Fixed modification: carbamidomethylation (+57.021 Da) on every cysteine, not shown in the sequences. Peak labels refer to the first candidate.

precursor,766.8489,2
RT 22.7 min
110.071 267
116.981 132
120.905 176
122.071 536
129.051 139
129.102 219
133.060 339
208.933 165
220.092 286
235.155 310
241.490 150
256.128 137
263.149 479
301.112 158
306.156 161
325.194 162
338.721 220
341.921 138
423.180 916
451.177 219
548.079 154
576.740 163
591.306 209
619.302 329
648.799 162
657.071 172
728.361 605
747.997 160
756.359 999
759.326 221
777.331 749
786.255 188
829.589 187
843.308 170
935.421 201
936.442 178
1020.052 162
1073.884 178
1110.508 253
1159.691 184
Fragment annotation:
  756.359 y6
  777.331 b6
  110.071 imm H
  759.326 b6-H2O
Possible sequences:
1) NCLQNFDLSEHR: 60%
Observed mass: 1531.683 Da

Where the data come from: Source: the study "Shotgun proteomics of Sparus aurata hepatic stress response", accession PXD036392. Species sampled: Sparus aurata. The sample was digested using trypsin. Instrument of acquisition: Q Exactive.